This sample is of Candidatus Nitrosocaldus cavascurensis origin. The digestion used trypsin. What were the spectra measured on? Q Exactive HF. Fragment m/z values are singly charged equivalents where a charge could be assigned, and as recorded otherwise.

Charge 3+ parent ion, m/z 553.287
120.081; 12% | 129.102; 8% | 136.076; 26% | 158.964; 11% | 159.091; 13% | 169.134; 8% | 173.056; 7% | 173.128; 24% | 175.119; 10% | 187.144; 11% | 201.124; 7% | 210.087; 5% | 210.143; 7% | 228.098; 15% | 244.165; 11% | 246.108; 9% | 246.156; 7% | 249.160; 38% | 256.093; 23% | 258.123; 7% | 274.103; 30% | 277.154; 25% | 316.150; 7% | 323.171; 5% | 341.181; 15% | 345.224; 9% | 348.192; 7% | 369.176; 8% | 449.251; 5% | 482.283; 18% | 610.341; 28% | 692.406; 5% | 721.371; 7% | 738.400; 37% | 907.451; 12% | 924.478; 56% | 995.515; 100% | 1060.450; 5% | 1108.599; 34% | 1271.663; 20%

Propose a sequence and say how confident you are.
DGTIYIAWQQHVAR
Certainty: 99%

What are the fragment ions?
| m/z | ion |
|---|---|
| 136.076 | Imm-Y |
| 159.091 | Imm-W |
| 173.056 | b2 |
| 175.119 | y1 |
| 246.108 | a3 |
| 246.156 | y2 |
| 249.160 | int. IY-CO |
| 256.093 | b3-H2O |
| 258.123 | int. AW |
| 274.103 | b3 |
| 277.154 | int. IY |
| 345.224 | y3 |
| 348.192 | int. YIA |
| 369.176 | b4-H2O |
| 482.283 | y4 |
| 610.341 | y5 |
| 721.371 | y6-NH3 |
| 738.400 | y6 |
| 907.451 | y7-NH3 |
| 924.478 | y7 |
| 995.515 | y8 |
| 1108.599 | y9 |
| 1271.663 | y10 |

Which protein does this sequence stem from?
Putative adhesin (NCAV_1344, A0A2K5AS86), residues 128 to 141.

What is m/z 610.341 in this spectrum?
At m/z 610.341 the ion is y5, which denotes the last 5 residues (QHVAR), charge 1+.

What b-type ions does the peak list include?
b2 and b3.

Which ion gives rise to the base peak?
Ion: y8. m/z: 995.515. Corresponds to the last 8 residues (AWQQHVAR), charge 1+.